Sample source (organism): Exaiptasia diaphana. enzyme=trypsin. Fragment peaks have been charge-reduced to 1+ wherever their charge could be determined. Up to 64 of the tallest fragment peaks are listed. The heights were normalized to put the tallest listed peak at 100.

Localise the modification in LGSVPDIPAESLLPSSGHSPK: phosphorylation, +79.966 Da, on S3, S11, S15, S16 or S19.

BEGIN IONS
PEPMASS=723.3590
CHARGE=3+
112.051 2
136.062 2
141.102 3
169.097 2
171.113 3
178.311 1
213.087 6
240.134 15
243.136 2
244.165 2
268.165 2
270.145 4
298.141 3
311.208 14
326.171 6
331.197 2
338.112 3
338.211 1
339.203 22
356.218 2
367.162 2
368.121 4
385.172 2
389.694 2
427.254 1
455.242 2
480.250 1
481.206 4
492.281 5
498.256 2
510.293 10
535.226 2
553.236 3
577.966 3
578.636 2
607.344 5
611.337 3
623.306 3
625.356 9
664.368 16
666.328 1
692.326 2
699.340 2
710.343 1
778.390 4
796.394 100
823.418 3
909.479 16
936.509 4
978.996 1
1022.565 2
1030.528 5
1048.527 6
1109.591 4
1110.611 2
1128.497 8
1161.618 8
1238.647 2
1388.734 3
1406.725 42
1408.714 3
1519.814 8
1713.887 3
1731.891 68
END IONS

The peptide is LGS(ph)VPDIPAESLLPSSGHSPK; the site is S3. Placement on S3 fits y14 at 1406.725, y15 at 1519.814 and y17 at 1731.891; placement on S11 does not. The ion evidence from y8 at 796.394, y14 at 1406.725 and y17 at 1731.891 matches a modified S3 and not a modification on S15. Compatible with y8 at 796.394, y14 at 1406.725 and y17 at 1731.891: S3. Not compatible: S16.

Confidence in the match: firm
Fragment ions:
244.165 y2
331.197 y3
699.340 y7
796.394 y8
909.479 y9
455.242 y9²⁺
1022.565 y10
1109.591 y11
1238.647 y12
1406.725 y14
1519.814 y15
1731.891 y17
171.113 b2
338.112 b3
298.141 y6-NH3²⁺
778.390 y8-H2O
389.694 y8-H2O²⁺
1713.887 y17-H2O
978.996 y20-H3PO4²⁺
240.134 b3-H3PO4
339.203 b4-H3PO4
664.368 b7-H3PO4
1048.527 b11-H3PO4
1128.497 b11-H2O
1161.618 b12-H3PO4
141.102 internal-PA-CO
169.097 internal-PA
213.087 internal-PD
326.171 internal-PDI
385.172 internal-PAES
498.256 internal-PAESL
553.236 internal-PSSGHS
611.337 internal-PAESLL
623.306 internal-PDIPAE